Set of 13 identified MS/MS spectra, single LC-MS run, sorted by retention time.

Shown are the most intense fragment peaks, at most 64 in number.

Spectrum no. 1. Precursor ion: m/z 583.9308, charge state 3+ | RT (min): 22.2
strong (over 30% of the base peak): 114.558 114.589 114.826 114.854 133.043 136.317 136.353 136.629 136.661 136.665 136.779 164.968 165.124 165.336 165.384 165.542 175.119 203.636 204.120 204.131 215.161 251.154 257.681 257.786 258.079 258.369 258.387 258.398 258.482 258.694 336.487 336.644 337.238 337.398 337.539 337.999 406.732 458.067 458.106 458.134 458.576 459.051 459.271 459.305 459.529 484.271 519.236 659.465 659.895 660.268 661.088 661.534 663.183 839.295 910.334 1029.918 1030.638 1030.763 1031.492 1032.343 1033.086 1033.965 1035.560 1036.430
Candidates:
1. (tmt)-RDPNQAC(cam)C(cam)PSC(cam)R - strong
Fragment assignments: {"133.043": "imm. C(cam)", "175.119": "y1+", "251.154": "b2++", "484.271": "b2-NH3+", "519.236": "y4+", "839.295": "y6+", "910.334": "y7+"}

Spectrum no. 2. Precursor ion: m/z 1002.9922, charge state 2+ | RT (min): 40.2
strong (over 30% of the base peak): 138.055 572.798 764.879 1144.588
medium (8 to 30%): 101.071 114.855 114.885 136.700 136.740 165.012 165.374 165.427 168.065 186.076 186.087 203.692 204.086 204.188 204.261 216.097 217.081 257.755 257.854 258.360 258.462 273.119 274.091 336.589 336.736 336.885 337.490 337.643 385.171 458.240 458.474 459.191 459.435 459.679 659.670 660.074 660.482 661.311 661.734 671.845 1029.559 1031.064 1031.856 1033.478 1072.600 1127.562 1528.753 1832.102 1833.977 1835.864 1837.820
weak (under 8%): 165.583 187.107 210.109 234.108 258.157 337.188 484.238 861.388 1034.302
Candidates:
1. (tmt)-RAQTGSAGADPTADVSGQS - strong
Fragment assignments: {"101.071": "imm. Q", "216.097": "y2-H2O+", "217.081": "y2-NH3+", "234.108": "y2+", "273.119": "y3-H2O+", "385.171": "int ADPT", "484.238": "int PTADV", "572.798": "b10++", "671.845": "b12++", "764.879": "b14++", "861.388": "y9+", "1029.559": "b9+", "1127.562": "b10-NH3+", "1144.588": "b10+", "1528.753": "b14+"}

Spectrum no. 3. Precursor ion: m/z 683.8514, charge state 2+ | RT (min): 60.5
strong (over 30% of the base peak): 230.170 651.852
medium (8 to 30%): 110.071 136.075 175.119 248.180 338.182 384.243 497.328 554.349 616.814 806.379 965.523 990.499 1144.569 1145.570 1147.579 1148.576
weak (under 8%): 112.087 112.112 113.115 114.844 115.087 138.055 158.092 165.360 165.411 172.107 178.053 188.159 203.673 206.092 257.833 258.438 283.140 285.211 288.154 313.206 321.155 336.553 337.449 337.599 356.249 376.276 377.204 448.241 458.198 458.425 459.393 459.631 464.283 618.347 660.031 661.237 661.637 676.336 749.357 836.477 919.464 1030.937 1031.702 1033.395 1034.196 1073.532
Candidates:
1. (tmt)-M(ox)ALGPGQEYR - very strong
Fragment assignments: {"112.087": "imm. R-NH3", "136.075": "imm. Y", "158.092": "y1-NH3+", "175.119": "y1+", "230.170": "intact tag", "283.140": "int PGQ", "321.155": "y2-NH3+", "338.182": "y2+", "377.204": "b1+", "384.243": "b2-CH4SO+", "448.241": "b2+", "497.328": "b3-CH4SO+", "554.349": "b4-CH4SO+", "618.347": "b4+", "651.852": "precursor-CH4SO++", "749.357": "y6+", "806.379": "y7+", "836.477": "b7-CH4SO+", "919.464": "y8+", "965.523": "b8-CH4SO+", "990.499": "y9+"}

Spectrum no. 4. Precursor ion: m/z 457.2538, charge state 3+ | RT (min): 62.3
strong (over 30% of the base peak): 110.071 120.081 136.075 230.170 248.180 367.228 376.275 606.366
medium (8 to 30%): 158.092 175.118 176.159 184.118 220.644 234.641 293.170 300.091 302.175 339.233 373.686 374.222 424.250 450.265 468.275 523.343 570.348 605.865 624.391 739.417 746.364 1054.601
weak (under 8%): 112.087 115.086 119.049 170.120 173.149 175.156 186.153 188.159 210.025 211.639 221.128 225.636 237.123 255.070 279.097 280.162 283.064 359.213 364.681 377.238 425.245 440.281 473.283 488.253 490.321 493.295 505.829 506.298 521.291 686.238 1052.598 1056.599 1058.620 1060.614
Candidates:
1. (tmt)-HTYDTFK(tmt) - very strong
Fragment assignments: {"110.071": "imm. H", "120.081": "imm. F", "136.075": "imm. Y", "184.118": "b1++", "225.636": "b2-H2O++", "230.170": "intact tag", "234.641": "b2++", "279.097": "int YD", "339.233": "a1+", "364.681": "b4-H2O++", "367.228": "b1+", "373.686": "b4++", "376.275": "y1+", "440.281": "a2+", "450.265": "b2-H2O+", "468.275": "b2+", "523.343": "y2+", "624.391": "y3+", "739.417": "y4+", "746.364": "b4+"}

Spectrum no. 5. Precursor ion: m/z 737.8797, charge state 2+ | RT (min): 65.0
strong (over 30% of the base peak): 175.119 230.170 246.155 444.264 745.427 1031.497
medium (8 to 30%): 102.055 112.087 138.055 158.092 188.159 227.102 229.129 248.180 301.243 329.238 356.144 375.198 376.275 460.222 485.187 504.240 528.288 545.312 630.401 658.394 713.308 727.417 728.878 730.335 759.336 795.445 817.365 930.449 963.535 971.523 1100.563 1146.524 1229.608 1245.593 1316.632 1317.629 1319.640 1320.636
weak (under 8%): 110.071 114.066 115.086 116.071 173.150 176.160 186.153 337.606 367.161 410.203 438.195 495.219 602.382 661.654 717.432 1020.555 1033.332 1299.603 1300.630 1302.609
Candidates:
1. (tmt)-VDTLSPEEEAR - very strong
Fragment assignments: {"102.055": "imm. E", "112.087": "imm. R-NH3", "158.092": "y1-NH3+", "175.119": "y1+", "227.102": "int PE", "229.129": "y2-NH3+", "230.170": "intact tag", "246.155": "y2+", "301.243": "a1+", "329.238": "b1+", "356.144": "int PEE", "375.198": "y3+", "444.264": "b2+", "485.187": "int PEEE", "504.240": "y4+", "545.312": "b3+", "630.401": "a4+", "658.394": "b4+", "713.308": "y6-NH3+", "717.432": "a5+", "727.417": "b5-H2O+", "728.878": "precursor-H2O++", "730.335": "y6+", "745.427": "b5+", "817.365": "y7+", "930.449": "y8+", "971.523": "b7+", "1031.497": "y9+", "1100.563": "b8+", "1146.524": "y10+", "1229.608": "b9+"}

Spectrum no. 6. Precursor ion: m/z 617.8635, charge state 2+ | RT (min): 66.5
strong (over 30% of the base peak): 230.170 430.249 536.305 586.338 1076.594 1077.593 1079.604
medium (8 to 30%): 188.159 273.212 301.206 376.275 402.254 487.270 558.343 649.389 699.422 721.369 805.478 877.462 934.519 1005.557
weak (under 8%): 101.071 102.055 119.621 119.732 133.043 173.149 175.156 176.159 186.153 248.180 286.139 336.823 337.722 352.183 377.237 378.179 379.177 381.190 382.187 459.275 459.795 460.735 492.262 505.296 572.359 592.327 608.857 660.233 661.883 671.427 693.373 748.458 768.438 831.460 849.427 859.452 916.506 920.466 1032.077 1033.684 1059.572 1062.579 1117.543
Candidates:
1. (tmt)-AEGVIC(cam)K(tmt) - very strong
Fragment assignments: {"102.055": "imm. E", "133.043": "imm. C(cam)", "230.170": "intact tag", "273.212": "a1+", "286.139": "int EGV", "301.206": "b1+", "376.275": "y1+", "402.254": "a2+", "430.249": "b2+", "459.275": "a3+", "487.270": "b3+", "536.305": "y2+", "558.343": "a4+", "586.338": "b4+", "608.857": "precursor-H2O++", "649.389": "y3+", "671.427": "a5+", "699.422": "b5+", "748.458": "y4+", "805.478": "y5+", "831.460": "a6+", "859.452": "b6+", "916.506": "y6-H2O+", "934.519": "y6+"}

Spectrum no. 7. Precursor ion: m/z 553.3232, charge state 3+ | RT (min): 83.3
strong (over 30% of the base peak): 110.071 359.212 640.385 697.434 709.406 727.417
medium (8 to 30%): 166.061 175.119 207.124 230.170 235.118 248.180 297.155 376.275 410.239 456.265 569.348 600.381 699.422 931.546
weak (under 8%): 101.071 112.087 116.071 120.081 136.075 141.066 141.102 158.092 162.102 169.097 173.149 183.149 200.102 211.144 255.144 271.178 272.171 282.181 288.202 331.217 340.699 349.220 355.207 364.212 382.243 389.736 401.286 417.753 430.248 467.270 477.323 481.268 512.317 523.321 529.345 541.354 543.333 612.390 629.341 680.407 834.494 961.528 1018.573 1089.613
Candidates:
1. (tmt)-EPLASPHPAQLLR - very strong
Fragment assignments: {"101.071": "imm. Q", "110.071": "imm. H", "112.087": "imm. R-NH3", "141.102": "int PA-CO", "158.092": "y1-NH3+", "169.097": "int PA", "175.119": "y1+", "183.149": "int PL-CO", "200.102": "int AQ", "207.124": "int PH-CO", "211.144": "int PL", "230.170": "intact tag", "235.118": "int PH", "271.178": "y2-NH3+", "282.181": "int PLA", "288.202": "y2+", "297.155": "int PAQ", "331.217": "a1+", "349.220": "y6++", "359.212": "b1+", "401.286": "y3+", "410.239": "int PAQL", "417.753": "y7++", "456.265": "b2+", "481.268": "b7++", "512.317": "y4-NH3+", "523.321": "int PAQLL", "529.345": "y4+", "541.354": "a3+", "569.348": "b3+", "600.381": "y5+", "612.390": "a4+", "629.341": "b10++", "640.385": "b4+", "680.407": "y6-NH3+", "697.434": "y6+", "699.422": "a5+", "709.406": "b5-H2O+", "727.417": "b5+", "834.494": "y7+", "931.546": "y8+", "961.528": "b7+", "1018.573": "y9+", "1089.613": "y10+"}

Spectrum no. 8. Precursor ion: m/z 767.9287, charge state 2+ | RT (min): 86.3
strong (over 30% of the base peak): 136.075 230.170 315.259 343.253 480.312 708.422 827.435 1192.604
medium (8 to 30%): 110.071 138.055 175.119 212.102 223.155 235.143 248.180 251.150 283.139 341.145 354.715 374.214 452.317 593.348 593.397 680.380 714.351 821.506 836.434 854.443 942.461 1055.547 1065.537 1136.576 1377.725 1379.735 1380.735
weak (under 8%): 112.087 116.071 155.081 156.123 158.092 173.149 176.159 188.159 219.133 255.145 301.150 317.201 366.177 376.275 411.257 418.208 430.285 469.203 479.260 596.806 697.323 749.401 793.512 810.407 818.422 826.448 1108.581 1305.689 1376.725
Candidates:
1. (tmt)-IHIDLPNEQAR - very strong
Fragment assignments: {"110.071": "imm. H", "112.087": "imm. R-NH3", "158.092": "y1-NH3+", "175.119": "y1+", "212.102": "int PN", "223.155": "int HI-CO", "230.170": "intact tag", "251.150": "int HI", "315.259": "a1+", "341.145": "int PNE", "343.253": "b1+", "366.177": "int HID", "374.214": "y3+", "411.257": "b5++", "452.317": "a2+", "469.203": "int PNEQ", "479.260": "int HIDL", "480.312": "b2+", "593.397": "b3+", "596.806": "y10++", "697.323": "y6-NH3+", "708.422": "b4+", "714.351": "y6+", "793.512": "a5+", "810.407": "y7-NH3+", "821.506": "b5+", "827.435": "y7+", "942.461": "y8+", "1055.547": "y9+", "1192.604": "y10+"}

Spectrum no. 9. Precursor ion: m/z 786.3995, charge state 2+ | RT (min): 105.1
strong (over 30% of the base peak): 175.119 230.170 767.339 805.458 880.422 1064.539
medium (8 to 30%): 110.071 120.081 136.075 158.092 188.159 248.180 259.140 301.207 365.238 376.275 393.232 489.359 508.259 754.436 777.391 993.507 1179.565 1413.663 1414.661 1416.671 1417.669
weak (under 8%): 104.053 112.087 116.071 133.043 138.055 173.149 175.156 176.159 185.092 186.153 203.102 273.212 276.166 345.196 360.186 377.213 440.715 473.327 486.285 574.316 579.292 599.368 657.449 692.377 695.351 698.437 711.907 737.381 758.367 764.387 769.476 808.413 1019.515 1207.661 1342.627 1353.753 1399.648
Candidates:
1. (tmt)-YDGSDLIAMTTR - very strong
Fragment assignments: {"104.053": "imm. M", "112.087": "imm. R-NH3", "136.075": "imm. Y", "158.092": "y1-NH3+", "175.119": "y1+", "185.092": "int TT-H2O", "203.102": "int TT", "230.170": "intact tag", "259.140": "y2-NH3+", "276.166": "y2+", "360.186": "y3-NH3+", "365.238": "a1+", "377.213": "y3+", "393.232": "b1+", "508.259": "b2+", "579.292": "y5+", "692.377": "y6+", "767.339": "b5+", "777.391": "precursor-H2O++", "805.458": "y7+", "880.422": "b6+", "993.507": "b7+", "1064.539": "b8+", "1179.565": "y11+"}

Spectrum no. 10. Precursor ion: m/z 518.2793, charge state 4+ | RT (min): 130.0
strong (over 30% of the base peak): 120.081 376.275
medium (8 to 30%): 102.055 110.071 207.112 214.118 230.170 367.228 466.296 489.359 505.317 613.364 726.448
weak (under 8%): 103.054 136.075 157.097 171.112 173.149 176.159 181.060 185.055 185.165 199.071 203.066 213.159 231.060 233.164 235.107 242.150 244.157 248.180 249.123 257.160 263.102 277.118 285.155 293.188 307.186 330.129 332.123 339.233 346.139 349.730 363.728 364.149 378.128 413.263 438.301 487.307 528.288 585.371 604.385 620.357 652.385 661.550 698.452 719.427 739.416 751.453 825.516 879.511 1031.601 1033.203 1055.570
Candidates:
1. (tmt)-HVFIVDDFESFEK(tmt) - very strong
Fragment assignments: {"102.055": "imm. E", "110.071": "imm. H", "120.081": "imm. F", "185.165": "int IV-CO", "203.066": "int DD-CO", "207.112": "int SF-CO", "213.159": "int IV", "230.170": "intact tag", "231.060": "int DD", "235.107": "int SF", "244.157": "y2-H2O++", "249.123": "int FE-CO", "263.102": "int DF", "277.118": "int FE", "307.186": "b3++", "330.129": "int VDD", "339.233": "a1+", "346.139": "int FES-H2O", "363.728": "b4++", "364.149": "int FES", "367.228": "b1+", "376.275": "y1+", "378.128": "int DDF", "413.263": "b5++", "438.301": "a2+", "466.296": "b2+", "487.307": "y2-H2O+", "505.317": "y2+", "528.288": "b7++", "585.371": "a3+", "613.364": "b3+", "652.385": "y3+", "698.452": "a4+", "726.448": "b4+", "739.416": "y4+", "825.516": "b5+", "1055.570": "b7+"}

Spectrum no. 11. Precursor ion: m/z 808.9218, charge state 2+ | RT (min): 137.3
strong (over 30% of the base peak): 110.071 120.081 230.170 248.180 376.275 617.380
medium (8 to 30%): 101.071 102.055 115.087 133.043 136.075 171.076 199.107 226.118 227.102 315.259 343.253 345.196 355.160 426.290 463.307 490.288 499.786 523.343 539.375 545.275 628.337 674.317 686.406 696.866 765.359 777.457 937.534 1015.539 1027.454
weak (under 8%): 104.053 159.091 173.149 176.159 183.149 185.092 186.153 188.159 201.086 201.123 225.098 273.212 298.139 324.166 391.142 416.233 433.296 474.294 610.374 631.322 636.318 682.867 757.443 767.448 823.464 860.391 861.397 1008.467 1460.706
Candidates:
1. (tmt)-DAEEWFFSK(tmt) - very strong
Fragment assignments: {"102.055": "imm. E", "120.081": "imm. F", "159.091": "imm. W", "230.170": "intact tag", "345.196": "b1+", "376.275": "y1+", "416.233": "b2+", "463.307": "y2+", "545.275": "b3+", "610.374": "y3+", "674.317": "b4+", "757.443": "y4+", "860.391": "b5+"}

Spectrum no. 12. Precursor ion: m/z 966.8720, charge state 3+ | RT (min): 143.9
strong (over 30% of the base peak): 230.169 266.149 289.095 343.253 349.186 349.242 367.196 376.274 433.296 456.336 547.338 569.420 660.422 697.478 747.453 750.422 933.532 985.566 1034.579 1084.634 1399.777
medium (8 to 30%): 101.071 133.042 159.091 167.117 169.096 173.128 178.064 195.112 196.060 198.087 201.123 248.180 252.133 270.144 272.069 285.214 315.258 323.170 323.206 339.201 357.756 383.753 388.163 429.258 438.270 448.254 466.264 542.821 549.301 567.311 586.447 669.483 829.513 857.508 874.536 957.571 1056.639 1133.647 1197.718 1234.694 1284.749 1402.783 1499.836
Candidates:
1. (tmt)-LLLQC(cam)QVISDPPATVTWSLNGK(tmt) - very strong
Fragment assignments: {"101.071": "imm. Q", "133.042": "imm. C(cam)", "159.091": "imm. W", "167.117": "int PP-CO", "169.096": "int PA", "173.128": "int IS-CO", "195.112": "int PP", "201.123": "int IS", "230.169": "intact tag", "252.133": "int PAT-H2O", "266.149": "int PPA", "270.144": "int PAT", "289.095": "int QC(cam)", "315.258": "a1+", "343.253": "b1+", "367.196": "int PPAT", "376.274": "y1+", "388.163": "int C(cam)QV", "433.296": "y2+", "456.336": "b2+", "466.264": "int PPATV", "547.338": "y3+", "567.311": "int PPATVT", "569.420": "b3+", "660.422": "y4+", "669.483": "a4+", "697.478": "b4+", "747.453": "y5+", "750.422": "y12++", "829.513": "a5+", "857.508": "b5+", "933.532": "y6+", "957.571": "a6+", "985.566": "b6+", "1034.579": "y7+", "1056.639": "a7+", "1084.634": "b7+", "1133.647": "y8+", "1197.718": "b8+", "1234.694": "y9+", "1284.749": "b9+", "1399.777": "b10+", "1402.783": "y11+", "1499.836": "y12+"}

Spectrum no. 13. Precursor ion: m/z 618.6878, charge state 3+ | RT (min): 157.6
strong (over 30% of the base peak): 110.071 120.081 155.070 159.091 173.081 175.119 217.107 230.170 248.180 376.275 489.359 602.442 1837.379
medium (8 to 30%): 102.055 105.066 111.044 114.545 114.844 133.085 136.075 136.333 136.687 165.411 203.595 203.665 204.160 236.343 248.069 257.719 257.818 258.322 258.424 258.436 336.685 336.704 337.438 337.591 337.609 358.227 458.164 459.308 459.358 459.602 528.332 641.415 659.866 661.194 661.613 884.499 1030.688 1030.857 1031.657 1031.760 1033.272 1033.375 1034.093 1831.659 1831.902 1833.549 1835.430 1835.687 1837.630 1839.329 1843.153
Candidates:
1. (tmt)-QIGLENVWLHFIR - strong
Fragment assignments: {"102.055": "imm. E", "110.071": "imm. H", "120.081": "imm. F", "159.091": "imm. W", "175.119": "y1+", "230.170": "intact tag", "358.227": "b1+", "528.332": "b3+", "641.415": "b4+", "884.499": "b6+"}

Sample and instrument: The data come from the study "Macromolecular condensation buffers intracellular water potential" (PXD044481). Taxonomy: Mus musculus. Experimental condition: material: primary lung fibroblasts; tmt channels: control, hypoosmotic, hyperosmotic, low temperature, high temperature (duplicates) mixed in one run. Peptides were produced with trypsin as the protease. Mass spectrometer Q Exactive, fragmentation HCD.